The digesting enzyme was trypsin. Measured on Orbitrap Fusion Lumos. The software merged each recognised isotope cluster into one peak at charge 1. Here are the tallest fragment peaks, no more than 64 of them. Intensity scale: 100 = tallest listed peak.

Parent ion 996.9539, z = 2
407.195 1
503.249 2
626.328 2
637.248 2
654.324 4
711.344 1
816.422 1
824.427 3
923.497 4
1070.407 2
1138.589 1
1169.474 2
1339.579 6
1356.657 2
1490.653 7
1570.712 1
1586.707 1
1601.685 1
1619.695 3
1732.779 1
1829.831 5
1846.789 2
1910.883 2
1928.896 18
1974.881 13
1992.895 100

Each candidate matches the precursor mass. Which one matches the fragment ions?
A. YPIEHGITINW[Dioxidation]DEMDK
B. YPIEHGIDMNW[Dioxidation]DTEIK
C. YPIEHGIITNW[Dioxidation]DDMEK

The answer is C.

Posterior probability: 90%
Ion assignments: y3 = 407.195, b4 = 503.249, y5 = 637.248, b8 = 923.497, y8 = 1070.407, b10 = 1138.589, b11 = 1356.657, y12 = 1490.653, b13 = 1586.707, y13-H2O = 1601.685, y13 = 1619.695, y14 = 1732.779, y15 = 1829.831, b15 = 1846.789, parent = 1992.895